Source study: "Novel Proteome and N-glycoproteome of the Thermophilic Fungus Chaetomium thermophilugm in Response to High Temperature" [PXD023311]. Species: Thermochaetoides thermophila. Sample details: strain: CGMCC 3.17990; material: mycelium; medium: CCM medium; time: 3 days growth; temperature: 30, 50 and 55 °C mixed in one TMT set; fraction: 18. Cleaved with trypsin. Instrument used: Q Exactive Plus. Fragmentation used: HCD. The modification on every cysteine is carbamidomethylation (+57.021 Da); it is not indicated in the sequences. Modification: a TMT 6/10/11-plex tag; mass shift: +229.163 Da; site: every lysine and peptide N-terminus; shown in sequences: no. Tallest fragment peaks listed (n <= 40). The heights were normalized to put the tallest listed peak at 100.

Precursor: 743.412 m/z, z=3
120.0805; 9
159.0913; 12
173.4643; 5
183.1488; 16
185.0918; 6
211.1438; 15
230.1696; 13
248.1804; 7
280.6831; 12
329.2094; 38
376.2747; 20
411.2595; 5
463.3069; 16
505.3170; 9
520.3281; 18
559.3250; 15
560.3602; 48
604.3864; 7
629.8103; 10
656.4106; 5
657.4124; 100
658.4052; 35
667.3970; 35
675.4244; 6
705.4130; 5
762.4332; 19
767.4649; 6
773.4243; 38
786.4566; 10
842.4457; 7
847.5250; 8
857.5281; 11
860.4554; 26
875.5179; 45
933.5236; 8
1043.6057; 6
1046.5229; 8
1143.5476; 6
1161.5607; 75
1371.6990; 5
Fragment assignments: 376.2747 = y1, 463.3069 = y2, 560.3602 = y3, 280.6831 = y3^2, 657.4124 = y4, 329.2094 = y4^2, 857.5281 = y6, 559.3250 = b3, 773.4243 = b5, 860.4554 = b6, 1161.5607 = b8, 1371.6990 = b10, 842.4457 = b6-18, 1143.5476 = b8-18, 183.1488 = int(PL-28), 185.0918 = int(SP), 211.1438 = int(PL), 411.2595 = int(PLLS), 159.0913 = immonium W, 230.1696 = tag ion
Sequences that fit:
- DTIVDSWDPLLSPPSK	0.99
Mods: only the fixed ones; Elemental formula: C96[13C]8H164N20[15N]2O31; Explained intensity: 65%; Protein's organism: Chaetomium thermophilum